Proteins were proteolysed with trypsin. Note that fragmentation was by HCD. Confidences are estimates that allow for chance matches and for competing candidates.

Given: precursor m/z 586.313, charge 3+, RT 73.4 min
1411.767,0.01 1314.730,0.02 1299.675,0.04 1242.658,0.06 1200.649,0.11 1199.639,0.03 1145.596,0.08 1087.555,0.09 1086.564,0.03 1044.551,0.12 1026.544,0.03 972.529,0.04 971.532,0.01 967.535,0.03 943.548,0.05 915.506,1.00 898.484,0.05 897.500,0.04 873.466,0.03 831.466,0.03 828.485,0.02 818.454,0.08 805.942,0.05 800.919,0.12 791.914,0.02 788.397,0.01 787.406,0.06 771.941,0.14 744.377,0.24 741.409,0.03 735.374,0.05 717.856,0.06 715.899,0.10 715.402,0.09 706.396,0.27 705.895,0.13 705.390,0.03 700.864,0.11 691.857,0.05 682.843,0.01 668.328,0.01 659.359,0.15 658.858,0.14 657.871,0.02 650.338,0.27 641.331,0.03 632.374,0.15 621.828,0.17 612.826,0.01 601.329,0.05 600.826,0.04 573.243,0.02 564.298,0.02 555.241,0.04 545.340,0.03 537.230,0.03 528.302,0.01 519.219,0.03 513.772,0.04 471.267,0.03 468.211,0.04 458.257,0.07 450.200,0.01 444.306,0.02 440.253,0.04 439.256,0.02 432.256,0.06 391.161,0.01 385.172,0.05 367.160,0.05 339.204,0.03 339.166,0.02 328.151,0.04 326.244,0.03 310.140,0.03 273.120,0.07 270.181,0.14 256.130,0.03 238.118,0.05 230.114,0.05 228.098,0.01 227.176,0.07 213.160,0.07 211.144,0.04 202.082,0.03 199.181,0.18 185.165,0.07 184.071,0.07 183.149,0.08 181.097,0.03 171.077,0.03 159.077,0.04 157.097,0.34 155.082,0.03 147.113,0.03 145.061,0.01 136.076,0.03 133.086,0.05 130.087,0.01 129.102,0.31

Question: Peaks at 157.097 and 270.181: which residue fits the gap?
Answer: The residue mass of leucine or isoleucine (L/I) is 113.084, which matches the gap of 113.084.

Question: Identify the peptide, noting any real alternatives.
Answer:
1) [Carbamyl]-LLSTGPTEPWSIREK	0.99

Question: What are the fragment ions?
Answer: 915.506 = y(7), 157.097 = b(1), 129.102 = a(1), 650.338 = y(11)^2, 744.377 = y(13)^2, 621.828 = y(10)^2, 632.374 = y(5), 270.181 = b(2), 1044.551 = y(8), 800.919 = y(14)^2, 700.864 = y(12)^2, 818.454 = y(6), 1145.596 = y(9), 458.257 = b(4), 1242.658 = y(10), 432.256 = y(3), 691.857 = y(12)-18^2, 898.484 = y(7)-17, 238.118 = int. TGP-18, 735.374 = y(13)-18^2, 385.172 = int. GPTE, 1299.675 = y(11), 328.151 = int. PTE, 513.772 = y(8)-18^2, 159.077 = int. TG, 440.253 = b(4)-18, 897.500 = y(7)-18, 545.340 = y(4), 310.140 = int. PTE-18, 256.130 = int. TGP, 147.113 = y(1), 339.204 = b(3)-18, 641.331 = y(11)-18^2, 1026.544 = y(8)-18, 155.082 = int. GP, 791.914 = y(14)-18^2, 564.298 = y(9)-18^2, 130.087 = y(1)-17, 612.826 = y(10)-18^2

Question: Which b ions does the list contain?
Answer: b1, b2 and b4.

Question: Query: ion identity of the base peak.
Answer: At m/z 915.506 the ion is y(7), which denotes the last 7 residues (PWSIREK), charge 1+.